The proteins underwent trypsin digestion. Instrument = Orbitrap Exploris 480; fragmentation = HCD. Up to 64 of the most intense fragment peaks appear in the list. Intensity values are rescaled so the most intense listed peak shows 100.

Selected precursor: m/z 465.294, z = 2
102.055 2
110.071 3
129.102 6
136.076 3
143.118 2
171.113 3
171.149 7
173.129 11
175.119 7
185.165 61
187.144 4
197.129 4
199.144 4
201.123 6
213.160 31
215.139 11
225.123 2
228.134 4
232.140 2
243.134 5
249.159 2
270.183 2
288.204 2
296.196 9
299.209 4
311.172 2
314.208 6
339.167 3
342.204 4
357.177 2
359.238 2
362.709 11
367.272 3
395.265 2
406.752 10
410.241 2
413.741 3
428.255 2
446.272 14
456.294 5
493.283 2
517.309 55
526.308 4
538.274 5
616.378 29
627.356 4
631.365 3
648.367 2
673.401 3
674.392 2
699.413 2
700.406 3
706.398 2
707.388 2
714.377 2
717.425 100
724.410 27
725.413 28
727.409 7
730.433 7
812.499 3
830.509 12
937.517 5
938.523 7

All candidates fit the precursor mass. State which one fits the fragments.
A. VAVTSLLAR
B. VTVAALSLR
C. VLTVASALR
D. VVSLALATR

It's C: VLTVASALR.

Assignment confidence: 0.99
Annotation: y7 = 717.425; a2 = 185.165; y5 = 517.309; b2 = 213.160; y6 = 616.378; y4 = 446.272; y8 = 830.509; TV-CO internal = 173.129; LT internal = 215.139; y8-H2O++ = 406.752; b3-H2O = 296.196; y1 = 175.119; b3 = 314.208; TV internal = 201.123; LT-CO internal = 187.144; LT-H2O internal = 197.129; y8-H2O = 812.499; VA internal = 171.113; y7-H2O = 699.413; y2 = 288.204; y3 = 359.238; VA-CO internal = 143.118; b4-H2O = 395.265
Further peaks fit a co-eluting peptide: VLELGGVPTTHIR, 3+, precursor 464.61. Ions: b3 = 342.204; y4 = 526.308; y5 = 627.356; y6 = 724.410; y9 = 937.517